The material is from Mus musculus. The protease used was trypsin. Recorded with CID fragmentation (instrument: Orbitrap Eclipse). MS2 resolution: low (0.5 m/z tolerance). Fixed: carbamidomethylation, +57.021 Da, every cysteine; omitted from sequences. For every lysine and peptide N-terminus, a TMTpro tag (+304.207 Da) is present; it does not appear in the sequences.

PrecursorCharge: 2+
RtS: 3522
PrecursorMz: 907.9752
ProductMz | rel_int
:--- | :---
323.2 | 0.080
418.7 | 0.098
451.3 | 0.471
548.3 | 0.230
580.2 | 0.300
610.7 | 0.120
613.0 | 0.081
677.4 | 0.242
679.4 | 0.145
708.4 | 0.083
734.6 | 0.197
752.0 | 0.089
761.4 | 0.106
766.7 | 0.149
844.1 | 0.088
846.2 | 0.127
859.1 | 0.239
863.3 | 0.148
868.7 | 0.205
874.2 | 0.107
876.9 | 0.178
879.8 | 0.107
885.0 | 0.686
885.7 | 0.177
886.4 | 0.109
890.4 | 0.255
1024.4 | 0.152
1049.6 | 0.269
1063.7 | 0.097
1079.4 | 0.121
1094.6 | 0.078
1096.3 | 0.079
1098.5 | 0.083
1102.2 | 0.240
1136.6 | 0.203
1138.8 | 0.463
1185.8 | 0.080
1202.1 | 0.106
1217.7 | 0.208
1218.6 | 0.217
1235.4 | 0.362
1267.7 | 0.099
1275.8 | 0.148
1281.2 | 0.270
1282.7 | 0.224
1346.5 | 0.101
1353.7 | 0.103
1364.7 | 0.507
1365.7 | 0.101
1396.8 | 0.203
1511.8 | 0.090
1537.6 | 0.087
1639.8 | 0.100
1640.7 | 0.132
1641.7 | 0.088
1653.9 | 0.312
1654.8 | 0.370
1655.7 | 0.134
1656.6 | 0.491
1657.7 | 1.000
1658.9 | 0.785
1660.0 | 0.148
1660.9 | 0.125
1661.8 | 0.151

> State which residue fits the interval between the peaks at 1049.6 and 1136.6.
It works out to 87.0, which fits serine (S) (residue mass 87.0).

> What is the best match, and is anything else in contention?
NEEGT(+27.99)WSVEK (prob. 90%)

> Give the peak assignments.
b9 1364.7
y1 451.3
y7 1138.8
b8 1235.4
y2 580.2
b6 1049.6
b3 677.4
b2 548.3
b8-NH3 1218.6
b8-H2O 1217.7
b7 1136.6
y9 1396.8
b4 734.6
y4 766.7
b5 863.3
y3 679.4
b9 iso1 1365.7
y8 1267.7
y6-H2O 1063.7